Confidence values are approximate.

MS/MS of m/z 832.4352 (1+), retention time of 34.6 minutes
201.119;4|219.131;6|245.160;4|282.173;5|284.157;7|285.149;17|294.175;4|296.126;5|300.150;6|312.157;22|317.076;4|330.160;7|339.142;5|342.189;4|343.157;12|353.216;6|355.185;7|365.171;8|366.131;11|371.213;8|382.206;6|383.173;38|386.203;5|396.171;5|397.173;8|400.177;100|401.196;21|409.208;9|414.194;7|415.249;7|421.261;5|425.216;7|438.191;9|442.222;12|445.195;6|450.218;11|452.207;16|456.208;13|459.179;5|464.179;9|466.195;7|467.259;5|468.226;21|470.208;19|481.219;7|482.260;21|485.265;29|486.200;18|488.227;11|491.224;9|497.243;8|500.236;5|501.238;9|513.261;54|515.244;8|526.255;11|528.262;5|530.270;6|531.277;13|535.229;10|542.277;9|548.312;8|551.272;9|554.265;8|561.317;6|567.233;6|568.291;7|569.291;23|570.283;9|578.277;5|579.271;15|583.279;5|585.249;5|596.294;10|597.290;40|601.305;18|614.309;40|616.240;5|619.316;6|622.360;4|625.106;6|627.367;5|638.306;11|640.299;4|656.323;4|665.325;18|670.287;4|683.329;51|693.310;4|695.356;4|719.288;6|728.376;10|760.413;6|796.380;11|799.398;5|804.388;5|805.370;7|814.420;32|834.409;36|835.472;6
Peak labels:
- 201.12: y(2)-H2O
- 219.13: y(2)
- 285.15: b(3)
- 300.15: internal-ADL
- 330.16: internal-DLT
- 400.18: b(4)
- 401.20: internal-ADLT
- 415.25: y(4)-H2O
- 485.27: a(5)
- 513.26: b(5)
- 530.27: y(5)-H2O
- 596.29: b(6)-H2O
- 597.29: b(6)-NH3
- 601.31: y(6)-H2O
- 614.31: b(6)
- 619.32: y(6)
- 683.33: b(7)-H2O
- 814.42: p-H2O
Sequence: NVADLTSL (confidence 80%); else GNLDITVT (confidence 15%)

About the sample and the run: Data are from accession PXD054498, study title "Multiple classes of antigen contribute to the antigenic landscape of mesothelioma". The sample comes from Homo sapiens. The study maps the HLA class I immunopeptidome of mesothelioma to find candidate vaccine antigens such as cancer-testis antigens, endogenous retrovirus peptides and modified peptides. This deposit holds four pleural effusion cell samples, one per patient with epithelioid mesothelioma, each analysed once; there is no control group. Sample conditions: material: pleural effusion cells; clinical group: epithelioid malignant pleural mesothelioma; extract: HLA class I peptides (W6/32 immunoprecipitation). Keep in mind that nobody digested this sample with a protease before measuring it. Tandem mass spectra were obtained on Bruker Daltonics timsTOF series.